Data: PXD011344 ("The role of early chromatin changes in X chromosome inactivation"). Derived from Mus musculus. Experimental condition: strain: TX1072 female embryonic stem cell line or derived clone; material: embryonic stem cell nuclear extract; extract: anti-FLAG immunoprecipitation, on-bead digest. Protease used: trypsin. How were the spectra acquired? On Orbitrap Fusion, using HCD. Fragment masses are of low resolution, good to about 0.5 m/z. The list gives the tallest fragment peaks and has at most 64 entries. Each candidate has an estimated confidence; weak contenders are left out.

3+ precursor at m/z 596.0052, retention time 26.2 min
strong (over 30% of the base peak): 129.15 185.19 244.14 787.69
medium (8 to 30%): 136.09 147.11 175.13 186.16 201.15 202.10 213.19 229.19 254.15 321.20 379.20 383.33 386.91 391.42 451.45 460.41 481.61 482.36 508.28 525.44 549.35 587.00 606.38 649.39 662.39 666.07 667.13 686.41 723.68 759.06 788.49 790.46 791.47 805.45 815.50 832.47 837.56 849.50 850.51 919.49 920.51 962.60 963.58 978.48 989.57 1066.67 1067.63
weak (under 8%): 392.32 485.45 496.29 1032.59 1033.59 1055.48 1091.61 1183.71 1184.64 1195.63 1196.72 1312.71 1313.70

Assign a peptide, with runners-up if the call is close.
LVGAIHEPHEAIKFPK - 0.99

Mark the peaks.
- 129.15: y1-H2O
- 147.11: y1
- 185.19: a2
- 213.19: b2
- 244.14: y2
- 391.42: y3
- 392.32: y3 M+1
- 485.45: y8++
- 667.13: y11++
- 686.41: y6-NH3
- 723.68: y12++
- 759.06: y13++
- 787.69: y14++
- 815.50: y7-NH3
- 832.47: y7
- 1066.67: y9
- 1067.63: y9 M+1
- 1195.63: y10
- 1196.72: y10 M+1

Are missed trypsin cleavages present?
1 left uncut: after K13.